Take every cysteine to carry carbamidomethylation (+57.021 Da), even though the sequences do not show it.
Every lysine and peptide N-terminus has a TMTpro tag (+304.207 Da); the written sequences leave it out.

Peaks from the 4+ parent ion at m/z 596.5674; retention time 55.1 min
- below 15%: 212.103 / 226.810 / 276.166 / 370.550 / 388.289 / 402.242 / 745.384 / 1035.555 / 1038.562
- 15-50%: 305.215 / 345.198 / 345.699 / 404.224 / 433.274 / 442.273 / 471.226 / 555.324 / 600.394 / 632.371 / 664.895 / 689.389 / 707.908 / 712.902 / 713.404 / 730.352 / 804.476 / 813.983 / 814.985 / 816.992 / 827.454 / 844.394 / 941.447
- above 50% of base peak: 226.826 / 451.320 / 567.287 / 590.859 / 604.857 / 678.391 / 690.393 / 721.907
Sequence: HEATRPLVFSPNYYQTR
Est. probability: 0.99
Modifications: only the fixed ones; Molecular formula: C102[13C]7H164N28[15N]2O30
Fragment ions:
  212.10 int PN
  276.17 y2
  305.22 intact tag
  370.55 b7^3+
  404.22 y3
  442.27 b1
  471.23 y7^2+
  555.32 b7^2+
  567.29 y4
  604.86 b8^2+
  678.39 b9^2+
  712.90 b10-18^2+
  713.40 b10-18^2+ 13C
  721.91 b10^2+
  730.35 y5
  827.45 b12^2+
  844.39 y6
  941.45 y7

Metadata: Protease for the digest: trypsin. Source instrument: Orbitrap Fusion Lumos.